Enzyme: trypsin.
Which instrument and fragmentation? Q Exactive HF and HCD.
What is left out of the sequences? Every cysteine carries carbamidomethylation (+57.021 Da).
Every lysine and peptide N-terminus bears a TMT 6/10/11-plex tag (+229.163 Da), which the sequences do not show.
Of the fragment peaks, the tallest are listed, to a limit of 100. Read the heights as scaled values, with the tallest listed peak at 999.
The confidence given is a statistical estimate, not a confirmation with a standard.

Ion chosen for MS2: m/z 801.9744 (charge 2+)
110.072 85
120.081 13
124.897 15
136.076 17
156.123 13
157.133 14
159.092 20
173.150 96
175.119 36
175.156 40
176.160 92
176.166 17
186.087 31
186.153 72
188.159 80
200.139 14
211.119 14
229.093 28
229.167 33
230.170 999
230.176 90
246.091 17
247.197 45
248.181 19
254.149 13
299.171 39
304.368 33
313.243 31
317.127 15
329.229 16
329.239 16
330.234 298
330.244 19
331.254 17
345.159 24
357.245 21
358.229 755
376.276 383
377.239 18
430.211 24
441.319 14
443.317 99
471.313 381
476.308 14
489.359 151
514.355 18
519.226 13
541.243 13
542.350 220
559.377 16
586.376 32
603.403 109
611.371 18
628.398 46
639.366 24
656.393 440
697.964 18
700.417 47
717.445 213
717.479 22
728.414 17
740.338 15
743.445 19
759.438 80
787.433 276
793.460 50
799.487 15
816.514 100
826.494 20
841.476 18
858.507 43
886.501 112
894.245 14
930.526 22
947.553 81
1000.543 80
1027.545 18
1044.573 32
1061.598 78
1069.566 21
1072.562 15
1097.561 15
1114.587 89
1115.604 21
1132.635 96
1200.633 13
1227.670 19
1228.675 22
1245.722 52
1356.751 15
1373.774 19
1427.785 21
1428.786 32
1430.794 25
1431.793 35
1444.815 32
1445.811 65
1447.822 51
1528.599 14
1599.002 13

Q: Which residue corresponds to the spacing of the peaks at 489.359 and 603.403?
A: The interval measures 114.044 and matches asparagine (N), residue mass 114.043.

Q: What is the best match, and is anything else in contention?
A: QLANMVNNLK - firm

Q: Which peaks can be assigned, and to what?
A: 230.170 tag ion, 358.229 b1, 656.393 b4, 376.276 y1, 471.313 b2, 330.234 a1, 787.433 b5, 542.350 b3, 717.445 y4, 489.359 y2, 886.501 b6, 603.403 y3, 816.514 y5, 443.317 a2, 1132.635 y8, 1114.587 b8, 947.553 y6, 759.438 a5, 1000.543 b7, 1061.598 y7, 1245.722 y9, 793.460 precursor-NH3^2, 700.417 y4-NH3, 628.398 a4, 858.507 a6, 299.171 internal LAN, 1044.573 y7-NH3, 586.376 y3-NH3, 186.087 internal AN, 229.093 internal NN, 430.211 internal LANM, 345.159 internal NMV, 639.366 b4-NH3, 1228.675 b9 iso1, 930.526 y6-NH3, 1115.604 y8-NH3, 1227.670 b9, 514.355 a3, 246.091 internal NM, 1097.561 b8-NH3, 317.127 internal ANM, 799.487 y5-NH3

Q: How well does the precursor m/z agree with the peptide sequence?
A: From the calculated m/z, 801.9737, an error of +0.8 ppm follows.

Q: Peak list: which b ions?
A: b1, b2, b3, b4, b5, b6, b7, b8 and b9.

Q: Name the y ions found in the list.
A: y1, y2, y3, y4, y5, y6, y7, y8 and y9.

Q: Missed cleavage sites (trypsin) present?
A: No missed sites.